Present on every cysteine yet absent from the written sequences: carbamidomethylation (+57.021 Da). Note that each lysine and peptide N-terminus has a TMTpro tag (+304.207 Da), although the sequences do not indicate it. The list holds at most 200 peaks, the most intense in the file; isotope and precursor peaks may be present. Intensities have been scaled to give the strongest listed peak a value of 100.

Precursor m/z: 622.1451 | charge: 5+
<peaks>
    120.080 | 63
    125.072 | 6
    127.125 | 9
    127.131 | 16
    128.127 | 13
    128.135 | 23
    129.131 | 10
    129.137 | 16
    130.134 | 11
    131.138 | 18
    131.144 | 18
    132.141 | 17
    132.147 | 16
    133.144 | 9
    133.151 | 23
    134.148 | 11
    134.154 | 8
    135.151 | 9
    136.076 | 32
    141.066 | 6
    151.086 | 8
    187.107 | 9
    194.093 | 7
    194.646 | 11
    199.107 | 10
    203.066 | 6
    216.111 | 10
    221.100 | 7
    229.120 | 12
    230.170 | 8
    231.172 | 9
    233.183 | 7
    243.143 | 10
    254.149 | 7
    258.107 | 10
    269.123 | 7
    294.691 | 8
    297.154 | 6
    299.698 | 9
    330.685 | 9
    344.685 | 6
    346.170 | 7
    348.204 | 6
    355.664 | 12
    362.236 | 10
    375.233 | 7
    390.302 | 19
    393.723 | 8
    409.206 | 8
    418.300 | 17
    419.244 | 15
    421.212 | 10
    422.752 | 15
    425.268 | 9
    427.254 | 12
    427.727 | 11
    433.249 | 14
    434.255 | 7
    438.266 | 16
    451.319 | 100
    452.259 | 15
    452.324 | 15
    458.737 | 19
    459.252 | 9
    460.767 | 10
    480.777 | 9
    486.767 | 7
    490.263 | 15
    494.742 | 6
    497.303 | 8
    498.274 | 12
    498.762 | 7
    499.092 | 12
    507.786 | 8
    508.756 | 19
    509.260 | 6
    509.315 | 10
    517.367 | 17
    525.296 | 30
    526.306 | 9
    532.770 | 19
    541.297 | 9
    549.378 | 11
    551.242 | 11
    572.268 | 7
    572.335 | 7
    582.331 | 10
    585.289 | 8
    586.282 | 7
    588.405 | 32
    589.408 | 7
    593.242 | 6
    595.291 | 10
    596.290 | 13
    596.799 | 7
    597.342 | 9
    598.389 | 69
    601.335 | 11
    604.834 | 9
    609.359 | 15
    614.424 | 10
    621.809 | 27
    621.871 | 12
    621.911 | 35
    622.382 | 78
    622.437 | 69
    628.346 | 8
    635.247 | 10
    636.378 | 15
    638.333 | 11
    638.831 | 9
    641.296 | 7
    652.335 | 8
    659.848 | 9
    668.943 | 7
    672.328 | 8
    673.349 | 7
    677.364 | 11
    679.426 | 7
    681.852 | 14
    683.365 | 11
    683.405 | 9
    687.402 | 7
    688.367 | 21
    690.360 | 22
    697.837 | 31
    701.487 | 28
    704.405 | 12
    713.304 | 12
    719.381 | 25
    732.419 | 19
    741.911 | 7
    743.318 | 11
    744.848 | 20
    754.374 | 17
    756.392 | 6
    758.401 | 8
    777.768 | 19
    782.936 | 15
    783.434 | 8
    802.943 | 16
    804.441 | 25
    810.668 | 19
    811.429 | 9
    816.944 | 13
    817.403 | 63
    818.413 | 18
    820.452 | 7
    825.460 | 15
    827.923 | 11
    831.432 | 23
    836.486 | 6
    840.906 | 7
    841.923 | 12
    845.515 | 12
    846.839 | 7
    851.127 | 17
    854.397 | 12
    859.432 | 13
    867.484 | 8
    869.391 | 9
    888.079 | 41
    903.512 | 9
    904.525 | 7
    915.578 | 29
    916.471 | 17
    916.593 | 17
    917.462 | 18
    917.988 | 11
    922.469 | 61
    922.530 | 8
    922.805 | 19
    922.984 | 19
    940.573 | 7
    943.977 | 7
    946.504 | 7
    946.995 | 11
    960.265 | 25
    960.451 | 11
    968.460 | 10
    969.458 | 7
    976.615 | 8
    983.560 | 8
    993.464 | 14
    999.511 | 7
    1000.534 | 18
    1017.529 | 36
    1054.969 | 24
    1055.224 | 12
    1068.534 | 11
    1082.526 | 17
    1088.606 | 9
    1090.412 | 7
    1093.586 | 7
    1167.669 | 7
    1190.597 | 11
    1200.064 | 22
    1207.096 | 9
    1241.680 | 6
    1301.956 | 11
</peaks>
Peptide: GYYEVTPPTLVQTQVEGGATLFK
ID confidence: 90%
Other contenders: none
Precursor error: +0.2 ppm | Intensity explained: 26% | Bond coverage: 9 of 22 | Organism: Homo sapiens | Neutral mass: 3105.689 Da | Residues the ladder does not order: P7-G17, G18-L21
Fragment matches:
120.080: Imm-F
127.125: reporter
127.131: reporter
128.127: reporter
128.135: reporter
129.131: reporter
129.137: reporter
130.134: reporter
131.138: reporter
131.144: reporter
132.141: reporter
132.147: reporter
133.144: reporter
133.151: reporter
134.148: reporter
134.154: reporter
135.151: reporter
136.076: Imm-Y
299.698: y2++
362.236: b1+
451.319: y1+
452.324: y1+ M+1
497.303: a2+
525.296: b2+
598.389: y2+
688.367: b3+
782.936: y12-H2O++
783.434: y12-H2O++ M+1
817.403: b4+
818.413: b4+ M+1
916.471: b5+
940.573: y6+
999.511: b6-H2O+
1017.529: b6+

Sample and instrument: The analysed material came from Homo sapiens. Experimental condition: run type: fraction series; material: spinal cord tissue; extract: high-pH reversed-phase peptide fraction; fraction: 05. The protein sample was treated with trypsin for digestion. The spectra come from Orbitrap Astral, and fragmentation was by HCD.